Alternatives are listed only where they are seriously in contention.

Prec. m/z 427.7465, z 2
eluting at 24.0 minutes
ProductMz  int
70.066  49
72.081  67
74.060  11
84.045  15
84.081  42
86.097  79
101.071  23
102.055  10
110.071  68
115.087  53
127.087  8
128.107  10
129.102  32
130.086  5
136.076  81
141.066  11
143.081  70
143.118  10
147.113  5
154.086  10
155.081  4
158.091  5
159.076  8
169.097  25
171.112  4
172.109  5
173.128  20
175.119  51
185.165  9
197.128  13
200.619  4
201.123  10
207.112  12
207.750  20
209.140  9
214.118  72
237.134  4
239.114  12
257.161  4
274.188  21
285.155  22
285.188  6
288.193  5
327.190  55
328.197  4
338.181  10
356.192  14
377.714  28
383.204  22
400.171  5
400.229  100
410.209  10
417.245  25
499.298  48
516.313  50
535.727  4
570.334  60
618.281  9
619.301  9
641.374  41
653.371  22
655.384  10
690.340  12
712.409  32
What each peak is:
  175.119 y1
  400.229 y4
  499.298 y5
  570.334 y6
  641.374 y7
  712.409 y8
  143.081 b2
  214.118 b3
  285.155 b4
  356.192 b5
  158.091 y1-NH3
  383.204 y4-NH3
  338.181 b5-H2O
  115.087 a2
  257.161 a4
  328.197 a5
  127.087 internal-PG-CO
  143.118 internal-AV-CO
  155.081 internal-PG
  171.112 internal-AV
  197.128 internal-VP
  70.066 imm P
  72.081 imm V
Possible peptides:
* AAAAAVPGAR (firm, 99%)
Theoretical neutral mass: 853.4770 Da
Precursor mass error: +1.7 ppm
Species: Amycolatopsis mediterranei

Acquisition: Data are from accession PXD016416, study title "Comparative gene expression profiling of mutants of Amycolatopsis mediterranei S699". Derived from Amycolatopsis mediterranei S699. The peptides come from proteins digested with trypsin. The data come from Q Exactive.